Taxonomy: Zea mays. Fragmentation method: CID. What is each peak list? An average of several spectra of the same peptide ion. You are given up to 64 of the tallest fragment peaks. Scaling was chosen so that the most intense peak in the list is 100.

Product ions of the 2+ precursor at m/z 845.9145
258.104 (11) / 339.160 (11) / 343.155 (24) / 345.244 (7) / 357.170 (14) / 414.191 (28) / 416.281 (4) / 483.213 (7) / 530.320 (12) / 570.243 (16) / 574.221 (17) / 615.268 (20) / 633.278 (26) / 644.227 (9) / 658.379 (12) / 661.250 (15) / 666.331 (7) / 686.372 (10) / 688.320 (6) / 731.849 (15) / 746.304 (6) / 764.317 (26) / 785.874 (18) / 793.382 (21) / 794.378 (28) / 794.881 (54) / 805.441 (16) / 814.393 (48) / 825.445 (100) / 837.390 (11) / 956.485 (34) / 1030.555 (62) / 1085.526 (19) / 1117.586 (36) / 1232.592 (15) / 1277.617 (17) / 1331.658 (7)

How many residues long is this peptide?
Peptide length = 15 residues.

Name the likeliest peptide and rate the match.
{"DINAC(cam)SPQFQNAVVK": "near certain, 99%"}

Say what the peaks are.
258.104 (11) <?> / 339.160 (11) <?> / 343.155 (24) <b3> / 345.244 (7) <y3> / 357.170 (14) <?> / 414.191 (28) <b4> / 416.281 (4) <y4> / 483.213 (7) <?> / 530.320 (12) <y5> / 570.243 (16) <?> / 574.221 (17) <b5> / 615.268 (20) <?> / 633.278 (26) <?> / 644.227 (9) <b6-NH3> / 658.379 (12) <y6> / 661.250 (15) <b6> / 666.331 (7) <?> / 686.372 (10) <?> / 688.320 (6) <?> / 731.849 (15) <y13++> / 746.304 (6) <?> / 764.317 (26) <?> / 785.874 (18) <?> / 793.382 (21) <?> / 794.378 (28) <?> / 794.881 (54) <?> / 805.441 (16) <y7> / 814.393 (48) <?> / 825.445 (100) <?> / 837.390 (11) <precursor-NH3++> / 956.485 (34) <?> / 1030.555 (62) <y9> / 1085.526 (19) <?> / 1117.586 (36) <y10> / 1232.592 (15) <?> / 1277.617 (17) <y11> / 1331.658 (7) <?>

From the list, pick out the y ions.
y3, y4, y5, y6, y7, y9, y10, y11 and y13.

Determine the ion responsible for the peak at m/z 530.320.
m/z 530.320 is assigned as y5, that is, the last 5 residues (NAVVK), charge 1+.

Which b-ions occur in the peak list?
b3, b4, b5 and b6.